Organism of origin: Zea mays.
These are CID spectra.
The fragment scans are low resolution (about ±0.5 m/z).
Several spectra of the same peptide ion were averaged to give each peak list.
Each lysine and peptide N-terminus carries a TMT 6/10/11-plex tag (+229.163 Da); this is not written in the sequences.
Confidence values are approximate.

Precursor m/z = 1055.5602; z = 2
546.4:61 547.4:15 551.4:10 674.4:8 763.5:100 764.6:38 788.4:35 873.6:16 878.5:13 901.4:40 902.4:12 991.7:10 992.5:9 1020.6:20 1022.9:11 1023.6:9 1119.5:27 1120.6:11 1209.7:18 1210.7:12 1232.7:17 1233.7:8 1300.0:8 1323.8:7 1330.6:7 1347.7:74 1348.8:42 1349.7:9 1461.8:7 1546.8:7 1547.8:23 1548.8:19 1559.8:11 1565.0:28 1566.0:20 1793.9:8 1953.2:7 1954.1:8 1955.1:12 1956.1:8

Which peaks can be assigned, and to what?
551.4 → y_4
763.5 → y_6 +LV
878.5 → y_7 +D
991.7 → y_8 +L
1209.7 → y_10 +FA
1565.0 → y_13 +QNL
1793.9 → y_16 +GGD
546.4 → b_4
674.4 → b_5 +Q
788.4 → b_6 +N
901.4 → b_7 +L
1119.5 → b_9 +FA
1232.7 → b_10 +L
1347.7 → b_11 +D
1559.8 → b_13 +LV
1546.8 → y_13-H2O
1547.8 → y_13-NH3
1330.6 → b_11-NH3
873.6 → a_7
1020.6 → a_8
547.4 → b_4 isotope
764.6 → y_6 isotope
902.4 → b_7 isotope
1120.6 → b_9 isotope
1210.7 → y_10 isotope
1233.7 → b_10 isotope
1348.8 → b_11 isotope
1548.8 → y_13-NH3 isotope
1566.0 → y_13 isotope

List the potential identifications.
SGGDQNLFALDLVTQFR (prob. 0.99)